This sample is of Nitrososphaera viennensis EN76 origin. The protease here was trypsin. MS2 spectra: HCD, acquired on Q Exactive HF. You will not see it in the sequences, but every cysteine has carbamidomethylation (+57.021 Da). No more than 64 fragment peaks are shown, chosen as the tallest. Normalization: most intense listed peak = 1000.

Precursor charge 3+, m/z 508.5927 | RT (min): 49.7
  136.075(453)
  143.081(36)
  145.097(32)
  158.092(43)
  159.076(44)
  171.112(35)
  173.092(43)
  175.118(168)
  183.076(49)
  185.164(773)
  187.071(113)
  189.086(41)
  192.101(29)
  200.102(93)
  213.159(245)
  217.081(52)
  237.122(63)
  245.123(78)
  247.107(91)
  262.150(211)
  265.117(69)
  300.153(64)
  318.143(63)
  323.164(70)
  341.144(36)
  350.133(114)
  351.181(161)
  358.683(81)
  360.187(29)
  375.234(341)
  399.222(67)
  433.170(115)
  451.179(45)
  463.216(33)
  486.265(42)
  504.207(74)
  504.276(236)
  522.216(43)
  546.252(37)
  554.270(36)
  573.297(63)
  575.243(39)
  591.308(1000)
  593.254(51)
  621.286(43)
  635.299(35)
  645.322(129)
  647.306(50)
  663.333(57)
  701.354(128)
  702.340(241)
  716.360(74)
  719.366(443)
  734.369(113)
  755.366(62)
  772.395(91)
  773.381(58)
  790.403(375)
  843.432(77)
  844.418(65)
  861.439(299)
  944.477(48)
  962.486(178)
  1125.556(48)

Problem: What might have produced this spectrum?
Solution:
- VIGEYTAAQSEISR 99%

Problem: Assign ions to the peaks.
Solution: imm(Y) 136.075; int(AA) 143.081; int(TA-CO) 145.097; y1-NH3 158.092; int(GE-CO) 159.076; int(IG) 171.112; int(TA) 173.092; y1 175.118; a2 185.164; int(GE) 187.071; int(SE-CO) 189.086; int(AQ) 200.102; b2 213.159; int(SE) 217.081; int(YT-CO) 237.122; y2-NH3 245.123; int(YT-H2O) 247.107; y2 262.150; int(YT) 265.117; int(IGE) 300.153; int(GEY) 350.133; y6-H2O++ 351.181; y6++ 360.187; y3 375.234; b4 399.222; int(GEYT) 451.179; int(IGEY) 463.216; y4-H2O 486.265; y4 504.276; y10-H2O++ 554.270; y5-H2O 573.297; y5 591.308; b6-H2O 645.322; y12-H2O++ 647.306; b6 663.333; y6-H2O 701.354; y6-NH3 702.340; b7-H2O 716.360; y6 719.366; b7 734.369; y7-H2O 772.395; y7-NH3 773.381; y7 790.403; y8-H2O 843.432; y8-NH3 844.418; y8 861.439; y9-H2O 944.477; y9 962.486; y10 1125.556